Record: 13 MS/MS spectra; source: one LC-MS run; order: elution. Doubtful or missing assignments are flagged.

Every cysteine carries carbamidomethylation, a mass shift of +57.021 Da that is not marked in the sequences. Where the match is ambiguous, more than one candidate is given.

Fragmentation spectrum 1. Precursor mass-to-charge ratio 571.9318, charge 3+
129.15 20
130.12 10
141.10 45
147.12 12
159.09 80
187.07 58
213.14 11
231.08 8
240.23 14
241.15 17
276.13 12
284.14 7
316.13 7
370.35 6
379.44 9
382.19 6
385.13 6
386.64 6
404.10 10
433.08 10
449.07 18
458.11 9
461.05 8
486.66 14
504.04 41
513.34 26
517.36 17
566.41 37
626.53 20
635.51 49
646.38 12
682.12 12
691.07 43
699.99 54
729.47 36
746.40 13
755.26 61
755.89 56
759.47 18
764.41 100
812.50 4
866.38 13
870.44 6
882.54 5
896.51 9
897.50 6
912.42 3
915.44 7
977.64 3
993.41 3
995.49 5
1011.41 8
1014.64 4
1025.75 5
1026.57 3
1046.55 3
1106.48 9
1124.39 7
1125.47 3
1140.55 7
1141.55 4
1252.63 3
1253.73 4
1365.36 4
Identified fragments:
147.12: y1
276.13: y2
404.10: y3
517.36: y4
646.38: y5
759.47: y6
896.51: y7
449.07: y7(2+)
513.34: y8(2+)
1140.55: y9
635.51: y10(2+)
699.99: y11(2+)
764.41: y12(2+)
187.07: b2
316.13: b3
129.15: y1-H2O
1252.63: y10-NH3
626.53: y10-H2O(2+)
691.07: y11-H2O(2+)
159.09: a2
897.50: y7 isotope
1141.55: y9 isotope
Best hit: GEEEEDEHLELKEK (99%)
Modified residues: none
Calculated mass: 1712.7741 Da
Protein: Dolichyl-diphosphooligosaccharide--protein glycosyltransferase subunit 1 (rpn1, Q8AYB9)

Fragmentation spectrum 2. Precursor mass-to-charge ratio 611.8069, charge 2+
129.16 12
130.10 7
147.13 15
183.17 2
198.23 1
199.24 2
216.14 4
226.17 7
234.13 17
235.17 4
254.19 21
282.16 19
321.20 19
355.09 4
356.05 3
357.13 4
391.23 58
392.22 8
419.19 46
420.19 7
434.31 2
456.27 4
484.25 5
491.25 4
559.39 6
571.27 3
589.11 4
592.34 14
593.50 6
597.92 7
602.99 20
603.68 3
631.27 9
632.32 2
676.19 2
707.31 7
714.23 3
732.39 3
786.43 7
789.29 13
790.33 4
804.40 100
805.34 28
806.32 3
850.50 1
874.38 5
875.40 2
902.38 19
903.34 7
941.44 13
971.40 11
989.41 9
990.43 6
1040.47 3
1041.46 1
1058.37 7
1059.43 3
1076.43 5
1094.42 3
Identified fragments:
147.13: y1
234.13: y2
321.20: y3
592.34: y6
804.40: y8
419.19: b3
631.27: b5
902.38: b8
989.41: b9
1076.43: b10
129.16: y1-H2O
216.14: y2-H2O
786.43: y8-H2O
971.40: b9-H2O
391.23: a3
602.99: prec-H2O(2+)
420.19: b3 isotope
593.50: y6 isotope
632.32: b5 isotope
805.34: y8 isotope
903.34: b8 isotope
990.43: b9 isotope
Best hit: DFRDPLTGSSK (75%); else DFRPDLTGSSK (20%)
Two adjacent residues could be the other way round.

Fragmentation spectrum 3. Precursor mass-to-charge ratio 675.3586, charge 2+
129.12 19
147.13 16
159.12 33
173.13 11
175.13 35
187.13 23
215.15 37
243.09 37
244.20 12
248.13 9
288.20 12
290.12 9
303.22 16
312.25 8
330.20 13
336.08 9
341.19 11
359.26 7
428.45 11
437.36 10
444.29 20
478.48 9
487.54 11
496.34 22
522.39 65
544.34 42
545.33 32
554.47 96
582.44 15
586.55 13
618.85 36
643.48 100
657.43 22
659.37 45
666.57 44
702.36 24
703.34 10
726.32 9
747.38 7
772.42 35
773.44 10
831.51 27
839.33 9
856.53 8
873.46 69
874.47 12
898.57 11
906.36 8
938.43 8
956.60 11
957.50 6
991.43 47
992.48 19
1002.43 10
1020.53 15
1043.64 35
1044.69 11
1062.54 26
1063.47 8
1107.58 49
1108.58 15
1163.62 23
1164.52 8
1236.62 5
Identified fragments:
175.13: y1
303.22: y2
544.34: y4
659.37: y5
772.42: y6
873.46: y7
437.36: y7(2+)
1020.53: y8
1107.58: y9
554.47: y9(2+)
1236.62: y10
618.85: y10(2+)
243.09: b2
312.25: b3-H2O
215.15: a2
906.36: a8
330.20: b3 or y5(2+)
666.57: prec-H2O(2+)
773.44: y6 isotope
874.47: y7 isotope
1108.58: y9 isotope
Best hit: LESM[Oxidation]TLDQLKR (99%)
Modified residues: oxidation on M4
Calculated mass: 1348.7021 Da
Protein: Vitellogenin 7 precursor (vtg7, A3KMS4)

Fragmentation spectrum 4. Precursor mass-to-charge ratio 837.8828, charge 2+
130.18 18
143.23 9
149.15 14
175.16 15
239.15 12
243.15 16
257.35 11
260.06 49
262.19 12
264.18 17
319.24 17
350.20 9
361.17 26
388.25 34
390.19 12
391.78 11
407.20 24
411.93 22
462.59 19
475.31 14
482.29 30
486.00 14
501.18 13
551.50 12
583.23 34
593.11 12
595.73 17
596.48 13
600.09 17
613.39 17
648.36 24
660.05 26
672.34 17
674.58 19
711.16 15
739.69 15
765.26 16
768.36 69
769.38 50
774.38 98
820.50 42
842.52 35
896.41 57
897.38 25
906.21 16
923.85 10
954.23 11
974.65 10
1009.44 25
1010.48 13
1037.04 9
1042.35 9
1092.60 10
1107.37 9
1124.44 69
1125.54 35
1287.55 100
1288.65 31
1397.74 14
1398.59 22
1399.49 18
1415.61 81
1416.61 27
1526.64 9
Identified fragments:
175.16: y1
262.19: y2
319.24: y3
482.29: y4
583.23: y5
711.16: y6
768.36: y7
896.41: y8
1009.44: y9
1124.44: y10
1287.55: y11
1415.61: y12
260.06: b2
388.25: b3
1398.59: y12-NH3
1526.64: y13-NH3
243.15: b2-NH3
897.38: y8 isotope
1010.48: y9 isotope
1125.54: y10 isotope
1288.65: y11 isotope
1399.49: y12-NH3 isotope
1416.61: y12 isotope
Best hit: MQQYDLQGQTYGSR (99%)
Modified residues: none
Calculated mass: 1673.7468 Da
Protein: BOS complex subunit ncln (ncln, Q6NZ07)

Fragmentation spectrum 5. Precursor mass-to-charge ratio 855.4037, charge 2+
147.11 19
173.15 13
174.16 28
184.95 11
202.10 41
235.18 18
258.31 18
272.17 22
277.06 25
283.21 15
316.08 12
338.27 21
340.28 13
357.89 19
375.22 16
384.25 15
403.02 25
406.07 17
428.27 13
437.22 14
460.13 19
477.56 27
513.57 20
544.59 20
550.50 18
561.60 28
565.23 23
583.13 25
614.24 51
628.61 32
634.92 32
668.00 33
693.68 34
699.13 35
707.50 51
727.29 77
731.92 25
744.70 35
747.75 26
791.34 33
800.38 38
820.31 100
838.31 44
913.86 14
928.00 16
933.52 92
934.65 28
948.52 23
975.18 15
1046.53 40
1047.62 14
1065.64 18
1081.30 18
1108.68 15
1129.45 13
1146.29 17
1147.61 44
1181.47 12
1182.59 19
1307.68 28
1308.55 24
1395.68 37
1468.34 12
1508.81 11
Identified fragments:
147.11: y1
707.50: y7
820.31: y8
933.52: y9
1046.53: y10
1147.61: y11
1307.68: y12
1508.81: y14
202.10: b2
316.08: b3
174.16: a2
375.22: a4
934.65: y9 isotope
1047.62: y10 isotope
1308.55: y12 isotope
Best hit: NSNSCTLILTEGDSAK (99%)
Modified residues: only the fixed ones
Calculated mass: 1708.7938 Da
Protein: DNA topoisomerase 2 (top2a, A0A0R4IUF0)

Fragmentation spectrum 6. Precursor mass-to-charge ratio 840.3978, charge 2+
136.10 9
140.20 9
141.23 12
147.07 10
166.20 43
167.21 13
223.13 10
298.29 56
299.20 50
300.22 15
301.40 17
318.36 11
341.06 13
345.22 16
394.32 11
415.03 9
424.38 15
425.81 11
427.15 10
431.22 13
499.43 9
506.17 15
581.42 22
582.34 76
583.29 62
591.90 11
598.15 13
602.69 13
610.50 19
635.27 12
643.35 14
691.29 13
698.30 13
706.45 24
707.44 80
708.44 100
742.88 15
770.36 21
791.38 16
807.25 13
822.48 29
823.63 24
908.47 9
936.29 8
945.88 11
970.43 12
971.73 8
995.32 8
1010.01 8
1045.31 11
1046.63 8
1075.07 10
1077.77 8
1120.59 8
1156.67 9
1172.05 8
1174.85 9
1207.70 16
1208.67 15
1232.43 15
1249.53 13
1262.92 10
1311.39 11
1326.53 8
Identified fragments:
147.07: y1
318.36: y3
431.22: y4
1045.31: y10
1311.39: y12
506.17: b5
635.27: b6
807.25: b8
936.29: b9
1120.59: b11
1249.53: b12
970.43: y9-H2O
1232.43: b12-NH3
141.23: a2
341.06: a4
Best hit: [Gln->pyro-Glu]-QGSLHEGDEIAEINGK (90%)
Modified residues: cyclisation to pyroglutamate on the N-terminus
Calculated mass: 1678.7798 Da
Protein: 55 kDa erythrocyte membrane protein (mpp1, Q6NWY1)

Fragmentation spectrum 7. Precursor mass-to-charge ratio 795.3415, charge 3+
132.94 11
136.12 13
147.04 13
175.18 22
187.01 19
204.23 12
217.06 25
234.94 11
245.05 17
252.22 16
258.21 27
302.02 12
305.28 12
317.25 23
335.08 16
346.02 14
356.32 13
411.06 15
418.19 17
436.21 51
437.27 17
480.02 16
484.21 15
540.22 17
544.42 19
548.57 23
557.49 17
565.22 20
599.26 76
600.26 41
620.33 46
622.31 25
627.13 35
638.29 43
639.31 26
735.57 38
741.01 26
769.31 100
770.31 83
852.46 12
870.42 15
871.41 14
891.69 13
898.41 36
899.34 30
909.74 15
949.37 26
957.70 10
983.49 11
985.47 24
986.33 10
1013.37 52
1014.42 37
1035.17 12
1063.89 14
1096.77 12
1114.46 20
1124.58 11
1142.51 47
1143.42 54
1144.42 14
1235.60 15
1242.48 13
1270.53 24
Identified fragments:
175.18: y1
335.08: y2
436.21: y3
599.26: y4
898.41: y7
1013.37: y8
1142.51: y9
1270.53: y10
252.22: b2
638.29: b6
870.42: b8
985.47: b9
1114.46: b10
1242.48: b11
418.19: y3-H2O
620.33: b6-H2O
852.46: b8-H2O
769.31: y6 or b7
136.12: imm Y
437.27: y3 isotope
986.33: b9 isotope
1014.42: y8 isotope
Best hit: NHSLSVMTDEQEDEGLYTCR (99%)
Modified residues: only the fixed ones
Calculated mass: 2383.0056 Da
Protein: Titin isoform X1 (ttn.2, A0AC58GHF7)

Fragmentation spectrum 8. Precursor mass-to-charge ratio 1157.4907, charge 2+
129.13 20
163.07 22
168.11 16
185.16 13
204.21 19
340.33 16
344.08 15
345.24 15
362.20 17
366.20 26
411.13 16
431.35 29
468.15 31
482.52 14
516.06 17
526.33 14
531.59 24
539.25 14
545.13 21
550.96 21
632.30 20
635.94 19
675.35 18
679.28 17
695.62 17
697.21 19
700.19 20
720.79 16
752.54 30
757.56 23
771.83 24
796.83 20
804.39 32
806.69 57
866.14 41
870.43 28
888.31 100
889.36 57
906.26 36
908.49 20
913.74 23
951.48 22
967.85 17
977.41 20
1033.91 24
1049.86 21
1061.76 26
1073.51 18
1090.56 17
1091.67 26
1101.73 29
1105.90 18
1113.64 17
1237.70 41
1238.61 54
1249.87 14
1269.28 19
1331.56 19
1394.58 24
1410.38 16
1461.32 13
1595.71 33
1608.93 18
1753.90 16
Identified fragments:
411.13: y3
468.15: y4
888.31: y7
1090.56: y9
1237.70: y10
697.21: y12(2+)
362.20: b3
129.13: y1-H2O
185.16: b2-NH3
344.08: b3-H2O
545.13: b5-NH3
632.30: b6-NH3
889.36: y7 isotope
Best hit: NSCSISASNGVFSDPCYGTYK (90%)
Modified residues: only the fixed ones
Calculated mass: 2312.9678 Da

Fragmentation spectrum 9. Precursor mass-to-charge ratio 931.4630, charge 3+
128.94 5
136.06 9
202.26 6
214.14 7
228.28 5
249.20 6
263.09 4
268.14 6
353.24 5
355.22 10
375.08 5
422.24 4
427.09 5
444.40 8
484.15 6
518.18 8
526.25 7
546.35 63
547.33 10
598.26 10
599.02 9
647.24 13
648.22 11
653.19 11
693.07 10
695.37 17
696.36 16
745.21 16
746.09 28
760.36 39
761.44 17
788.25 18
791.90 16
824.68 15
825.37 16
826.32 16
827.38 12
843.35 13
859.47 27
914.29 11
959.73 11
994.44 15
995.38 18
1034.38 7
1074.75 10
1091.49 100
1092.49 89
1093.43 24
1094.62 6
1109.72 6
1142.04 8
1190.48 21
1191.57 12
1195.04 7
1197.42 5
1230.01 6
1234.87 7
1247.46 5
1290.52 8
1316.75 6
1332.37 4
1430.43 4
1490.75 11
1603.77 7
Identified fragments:
695.37: y6
994.44: y9
1091.49: y10
546.35: y10(2+)
1190.48: y11
214.14: b2
843.35: b8
422.24: b8(2+)
1197.42: b11
745.21: b13(2+)
484.15: b5-H2O
825.37: b8-H2O
136.06: imm Y
1191.57: y11 isotope
Best hit: VNSNSQNVPKEEYIVPGLEEGAQYK (90%)
Modified residues: none
Calculated mass: 2791.3665 Da
Protein: Titin isoform X1 (ttn.2, A0AC58GHF7)

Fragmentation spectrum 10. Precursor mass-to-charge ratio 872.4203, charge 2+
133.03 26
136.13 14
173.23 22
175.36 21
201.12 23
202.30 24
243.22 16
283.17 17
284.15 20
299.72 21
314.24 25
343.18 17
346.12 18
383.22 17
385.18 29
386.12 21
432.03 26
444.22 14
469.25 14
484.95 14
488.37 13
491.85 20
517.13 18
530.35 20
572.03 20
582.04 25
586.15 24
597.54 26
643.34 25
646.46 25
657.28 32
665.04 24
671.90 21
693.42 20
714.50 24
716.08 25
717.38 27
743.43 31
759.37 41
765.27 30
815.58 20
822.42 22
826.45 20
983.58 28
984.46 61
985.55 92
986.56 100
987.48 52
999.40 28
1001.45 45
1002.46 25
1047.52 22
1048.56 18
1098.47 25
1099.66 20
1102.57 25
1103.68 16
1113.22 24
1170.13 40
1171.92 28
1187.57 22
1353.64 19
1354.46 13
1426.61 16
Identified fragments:
432.03: y4
646.46: y6
759.37: y7
1001.45: y10
1102.57: y11
385.18: b3
743.43: b6
985.55: b9
1098.47: b10
530.35: y5-NH3
983.58: y10-H2O
984.46: y10-NH3
1002.46: y10 isotope
1099.66: b10 isotope
1103.68: y11 isotope
Best hit: [Gln->pyro-Glu]-QICEQTGANLVDVASR (90%)
Modified residues: cyclisation to pyroglutamate on the N-terminus
Calculated mass: 1742.8257 Da
Protein: Macrophage mannose receptor 1 (mrc1a, A0A0R4INM0)

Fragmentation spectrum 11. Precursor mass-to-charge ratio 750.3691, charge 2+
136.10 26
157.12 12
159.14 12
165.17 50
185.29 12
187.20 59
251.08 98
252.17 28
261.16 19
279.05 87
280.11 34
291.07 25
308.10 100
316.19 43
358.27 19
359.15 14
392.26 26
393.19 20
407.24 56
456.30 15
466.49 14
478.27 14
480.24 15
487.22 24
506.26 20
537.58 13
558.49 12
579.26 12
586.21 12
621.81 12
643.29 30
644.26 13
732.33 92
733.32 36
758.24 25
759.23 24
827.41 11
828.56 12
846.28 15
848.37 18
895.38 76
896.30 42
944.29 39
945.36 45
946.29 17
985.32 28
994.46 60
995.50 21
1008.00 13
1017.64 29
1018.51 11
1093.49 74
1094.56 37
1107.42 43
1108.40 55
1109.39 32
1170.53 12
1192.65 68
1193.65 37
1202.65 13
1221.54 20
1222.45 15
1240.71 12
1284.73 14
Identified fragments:
732.33: y6
895.38: y7
994.46: y8
1093.49: y9
1192.65: y10
308.10: b2
407.24: b3
506.26: b4
487.22: y4-NH3
291.07: b2-NH3
1107.42: b9-H2O
478.27: a4
136.10: imm Y
733.32: y6 isotope
896.30: y7 isotope
995.50: y8 isotope
1094.56: y9 isotope
1193.65: y10 isotope
Best hit: FCVVVYPMEEVK (90%)
Modified residues: only the fixed ones
Calculated mass: 1498.7200 Da
Protein: Large neutral amino acids transporter small subunit 2 (slc7a8a, E7EXU6)

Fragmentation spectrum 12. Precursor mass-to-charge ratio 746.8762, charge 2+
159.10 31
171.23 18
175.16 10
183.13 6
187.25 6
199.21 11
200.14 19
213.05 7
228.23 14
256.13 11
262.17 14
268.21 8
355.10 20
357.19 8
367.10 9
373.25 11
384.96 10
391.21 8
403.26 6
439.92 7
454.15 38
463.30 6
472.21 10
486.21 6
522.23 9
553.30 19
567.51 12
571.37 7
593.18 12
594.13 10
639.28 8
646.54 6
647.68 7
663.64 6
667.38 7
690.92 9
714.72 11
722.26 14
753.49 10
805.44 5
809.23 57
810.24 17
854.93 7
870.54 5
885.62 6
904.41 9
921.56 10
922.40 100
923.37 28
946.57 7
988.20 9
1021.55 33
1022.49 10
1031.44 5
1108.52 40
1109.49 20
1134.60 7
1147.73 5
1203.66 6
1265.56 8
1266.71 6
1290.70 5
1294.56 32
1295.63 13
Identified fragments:
175.16: y1
262.17: y2
391.21: y3
522.23: y4
593.18: y5
722.26: y6
809.23: y7
922.40: y8
1021.55: y9
1108.52: y10
1294.56: y11
199.21: b2
472.21: b4
571.37: b5
373.25: y3-H2O
904.41: y8-H2O
367.10: b3-H2O
454.15: b4-H2O
553.30: b5-H2O
667.38: b6-NH3
753.49: b7-H2O
171.23: a2
357.19: a3
1203.66: a11
1290.70: a12
159.10: imm W
810.24: y7 isotope
923.37: y8 isotope
1022.49: y9 isotope
1109.49: y10 isotope
1295.63: y11 isotope
Best hit: VVWSVISEAMESR (99%)
Modified residues: none
Calculated mass: 1491.7392 Da
Protein: Titin isoform X1 (ttn.1, A0AC58GHJ4)

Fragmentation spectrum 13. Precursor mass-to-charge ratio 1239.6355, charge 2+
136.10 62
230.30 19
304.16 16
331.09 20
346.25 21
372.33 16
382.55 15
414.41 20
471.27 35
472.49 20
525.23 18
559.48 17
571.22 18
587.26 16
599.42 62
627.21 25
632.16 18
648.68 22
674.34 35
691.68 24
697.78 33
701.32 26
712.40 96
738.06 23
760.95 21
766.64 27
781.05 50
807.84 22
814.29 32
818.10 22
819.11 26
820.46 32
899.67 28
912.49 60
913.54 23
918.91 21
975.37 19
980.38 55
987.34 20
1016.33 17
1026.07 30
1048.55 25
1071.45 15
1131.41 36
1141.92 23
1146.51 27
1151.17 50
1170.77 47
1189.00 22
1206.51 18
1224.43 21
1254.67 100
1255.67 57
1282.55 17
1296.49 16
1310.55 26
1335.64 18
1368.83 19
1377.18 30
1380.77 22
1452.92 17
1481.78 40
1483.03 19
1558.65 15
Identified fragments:
414.41: y4
471.27: y5
599.42: y6
712.40: y7
912.49: y9
1254.67: y12
1481.78: y14
980.38: b9-NH3
1206.51: b11-H2O
136.10: imm Y
913.54: y9 isotope
1255.67: y12 isotope
Best hit: AAYVSNYLDNINDITVIQGPAAR (90%)
Modified residues: none
Calculated mass: 2477.2551 Da
Protein: Ectonucleotide pyrophosphatase/phosphodiesterase 1 (enpp1, B0JZL7)

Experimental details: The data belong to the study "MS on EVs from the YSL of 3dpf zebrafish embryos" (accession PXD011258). organism=Danio rerio. The study characterises extracellular vesicles (exosomes) in zebrafish using CD63-pHluorin as a marker. EVs from cultured zebrafish fibroblasts were profiled first. Then EVs from dissociated 3 dpf embryos expressing CD63-pHluorin in the yolk syncytial layer were enriched by GFP-trap and compared with a background pull-down from non-expressing control embryos. Experimental condition: material: extracellular vesicles. Cleaved with trypsin. Acquisition details: instrument LTQ Orbitrap, fragmentation HCD. Low-resolution MS/MS; allow 0.5 m/z on fragment masses.